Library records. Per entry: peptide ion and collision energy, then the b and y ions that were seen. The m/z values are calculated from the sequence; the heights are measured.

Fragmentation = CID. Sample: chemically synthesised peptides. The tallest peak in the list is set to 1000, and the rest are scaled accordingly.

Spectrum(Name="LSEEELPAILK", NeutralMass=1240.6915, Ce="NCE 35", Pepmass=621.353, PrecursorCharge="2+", msms={
    201.123: (40, "b2"),
    260.197: (140, "y2"),
    330.166: (30, "b3"),
    373.281: (40, "y3"),
    444.318: (30, "y4"),
    456.774: (30, "y8²⁺"),
    459.209: (120, "b4"),
    521.295: (180, "y9²⁺"),
    541.371: (1000, "y5"),
    564.811: (110, "y10²⁺"),
    588.251: (160, "b5"),
    654.455: (400, "y6"),
    701.335: (250, "b6"),
    783.497: (410, "y7"),
    798.388: (10, "b7"),
    869.425: (40, "b8"),
    912.540: (350, "y8"),
    982.509: (200, "b9"),
    1041.583: (230, "y9"),
    1095.593: (70, "b10"),
    1128.615: (90, "y10")
})

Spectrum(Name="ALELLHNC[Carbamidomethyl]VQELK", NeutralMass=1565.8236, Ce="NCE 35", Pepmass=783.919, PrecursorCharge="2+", msms={
    260.197: (70, "y2"),
    314.171: (110, "b3"),
    339.203: (10, "b6²⁺"),
    389.239: (50, "y3"),
    427.255: (180, "b4"),
    476.239: (20, "b8²⁺"),
    514.253: (110, "y8²⁺"),
    517.298: (100, "y4"),
    525.774: (50, "b9²⁺"),
    540.339: (130, "b5"),
    570.795: (90, "y9²⁺"),
    589.803: (40, "b10²⁺"),
    616.366: (50, "y5"),
    627.337: (280, "y10²⁺"),
    654.324: (160, "b11²⁺"),
    677.398: (280, "b6"),
    691.858: (230, "y11²⁺"),
    710.866: (70, "b12²⁺"),
    748.401: (100, "y12²⁺"),
    776.397: (190, "y6"),
    791.441: (50, "b7"),
    890.440: (530, "y7"),
    951.472: (60, "b8"),
    1027.499: (1000, "y8"),
    1050.540: (230, "b9"),
    1140.583: (220, "y9"),
    1178.599: (150, "b10"),
    1253.667: (50, "y10"),
    1307.641: (290, "b11"),
    1382.710: (20, "y11"),
    1420.725: (150, "b12")
})

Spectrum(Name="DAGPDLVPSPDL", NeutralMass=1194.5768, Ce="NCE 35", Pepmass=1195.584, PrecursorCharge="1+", msms={
    344.182: (100, "y3"),
    431.214: (20, "y4"),
    456.173: (10, "b5"),
    528.266: (1000, "y5"),
    569.257: (40, "b6"),
    627.335: (140, "y6"),
    668.325: (690, "b7"),
    740.419: (20, "y7"),
    765.378: (10, "b8"),
    852.410: (140, "b9"),
    952.499: (70, "y9"),
    1009.520: (150, "y10"),
    1064.490: (80, "b11"),
    1080.557: (20, "y11")
})

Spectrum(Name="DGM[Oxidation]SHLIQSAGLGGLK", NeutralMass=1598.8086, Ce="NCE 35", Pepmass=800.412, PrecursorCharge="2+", msms={
    317.218: (20, "y3"),
    374.240: (80, "y4"),
    487.324: (30, "y5"),
    544.345: (220, "y6"),
    597.354: (110, "y12²⁺"),
    615.382: (100, "y7"),
    640.870: (90, "y13²⁺"),
    642.306: (10, "b13²⁺"),
    657.266: (240, "b6"),
    670.817: (30, "b14²⁺"),
    702.414: (290, "y8"),
    714.387: (140, "y14²⁺"),
    727.359: (30, "b15²⁺"),
    742.898: (1000, "y15²⁺"),
    770.350: (330, "b7"),
    830.473: (340, "y9"),
    898.409: (140, "b8"),
    943.557: (540, "y10"),
    985.441: (40, "b9"),
    1056.641: (340, "y11"),
    1113.499: (40, "b11"),
    1193.700: (70, "y12"),
    1226.583: (70, "b12"),
    1280.732: (40, "y13"),
    1283.605: (20, "b13"),
    1340.626: (20, "b14"),
    1453.710: (40, "b15")
})

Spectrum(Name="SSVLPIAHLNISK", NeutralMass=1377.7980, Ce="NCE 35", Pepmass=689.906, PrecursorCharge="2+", msms={
    234.145: (20, "y2"),
    274.140: (90, "b3"),
    387.224: (50, "b4"),
    461.272: (30, "y4"),
    496.798: (340, "y9²⁺"),
    553.340: (210, "y10²⁺"),
    574.356: (40, "y5"),
    597.361: (10, "b6"),
    602.874: (40, "y11²⁺"),
    646.390: (20, "y12²⁺"),
    668.398: (20, "b7"),
    711.415: (110, "y6"),
    782.452: (120, "y7"),
    805.457: (20, "b8"),
    895.536: (50, "y8"),
    918.541: (30, "b9"),
    992.589: (1000, "y9"),
    1032.584: (20, "b10"),
    1105.673: (50, "y10"),
    1145.668: (60, "b11"),
    1232.700: (20, "b12")
})